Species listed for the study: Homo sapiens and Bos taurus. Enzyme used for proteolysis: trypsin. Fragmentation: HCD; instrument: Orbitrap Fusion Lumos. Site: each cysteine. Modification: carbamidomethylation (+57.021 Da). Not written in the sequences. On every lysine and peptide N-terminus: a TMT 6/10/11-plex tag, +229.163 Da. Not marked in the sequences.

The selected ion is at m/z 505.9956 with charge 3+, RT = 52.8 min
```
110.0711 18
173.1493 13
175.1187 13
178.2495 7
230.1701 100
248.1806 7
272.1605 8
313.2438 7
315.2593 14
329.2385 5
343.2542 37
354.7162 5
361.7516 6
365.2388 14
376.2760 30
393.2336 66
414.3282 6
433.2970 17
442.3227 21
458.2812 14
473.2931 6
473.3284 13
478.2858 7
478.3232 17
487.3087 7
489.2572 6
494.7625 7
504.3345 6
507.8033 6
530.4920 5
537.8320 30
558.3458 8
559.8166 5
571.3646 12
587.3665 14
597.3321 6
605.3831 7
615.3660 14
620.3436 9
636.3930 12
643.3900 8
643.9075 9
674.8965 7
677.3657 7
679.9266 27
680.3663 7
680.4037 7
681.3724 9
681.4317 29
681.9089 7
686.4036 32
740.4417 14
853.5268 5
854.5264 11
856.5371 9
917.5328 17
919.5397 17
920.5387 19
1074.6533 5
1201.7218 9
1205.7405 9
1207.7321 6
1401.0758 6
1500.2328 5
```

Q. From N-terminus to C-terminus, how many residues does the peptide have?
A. 7 amino acid residues.

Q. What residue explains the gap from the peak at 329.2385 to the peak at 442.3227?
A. Gap: 113.0842 | Match: leucine or isoleucine (L/I) | Residue mass: 113.0841

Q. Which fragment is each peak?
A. 376.2760: y1 | 473.3284: y2 | 1074.6533: y5 | 537.8320: y5++ | 329.2385: b1 | 442.3227: b2 | 571.3646: b3 | 414.3282: a2 | 230.1701: intact tag

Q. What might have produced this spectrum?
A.
1) VIEDKPK | 0.90